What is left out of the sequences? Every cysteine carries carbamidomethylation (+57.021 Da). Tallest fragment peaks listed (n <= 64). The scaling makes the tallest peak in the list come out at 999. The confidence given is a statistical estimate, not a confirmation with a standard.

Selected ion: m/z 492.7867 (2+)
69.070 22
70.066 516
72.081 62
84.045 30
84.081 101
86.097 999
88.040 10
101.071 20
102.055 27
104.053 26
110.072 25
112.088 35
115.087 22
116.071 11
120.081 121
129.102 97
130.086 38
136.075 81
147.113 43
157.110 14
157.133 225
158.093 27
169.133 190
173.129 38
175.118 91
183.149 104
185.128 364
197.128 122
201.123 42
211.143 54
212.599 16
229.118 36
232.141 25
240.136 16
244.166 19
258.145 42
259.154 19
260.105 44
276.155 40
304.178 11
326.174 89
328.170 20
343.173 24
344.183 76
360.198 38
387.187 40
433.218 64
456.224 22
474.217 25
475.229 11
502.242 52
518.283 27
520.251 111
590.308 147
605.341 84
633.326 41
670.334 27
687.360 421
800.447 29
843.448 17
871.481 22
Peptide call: LALPVMQGR 99%
Modified residues: none
Calculated monoisotopic mass: 983.5586 Da
Error: +0.2 ppm
Bond coverage: 7 of 8
Precursor neutral mass: 983.559 Da
Identified fragments:
m/z 86.097: imm(L/I)
m/z 70.066: imm(P)
m/z 687.360: y6
m/z 185.128: b2
m/z 157.133: a2
m/z 169.133: int PV-CO
m/z 590.308: y5
m/z 197.128: int PV
m/z 183.149: int LP-CO
m/z 175.118: y1
m/z 344.183: y6++
m/z 72.081: imm(V)
m/z 211.143: int LP
m/z 260.105: int MQ
m/z 360.198: y3
m/z 112.088: imm(R-NH3)
m/z 84.045: imm(Q-NH3)
m/z 800.447: y7
m/z 670.334: y6-NH3
m/z 158.093: y1-NH3
m/z 104.053: imm(M)
m/z 232.141: y2
m/z 474.217: y4-NH3
m/z 343.173: y3-NH3
m/z 456.224: int PVMQ
m/z 871.481: y8
m/z 328.170: int PVM
m/z 101.071: imm(Q)
m/z 157.110: y1-H2O

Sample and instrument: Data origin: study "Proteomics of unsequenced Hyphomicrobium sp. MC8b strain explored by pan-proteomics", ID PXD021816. Derived from Hyphomicrobium sp. MC8b. Recorded for this sample: strain: MC8b; material: cells; medium: mineral minimal medium; time: exponential phase; genome: PRJEB40967. Protease: trypsin. What were the spectra measured on? Q Exactive HF.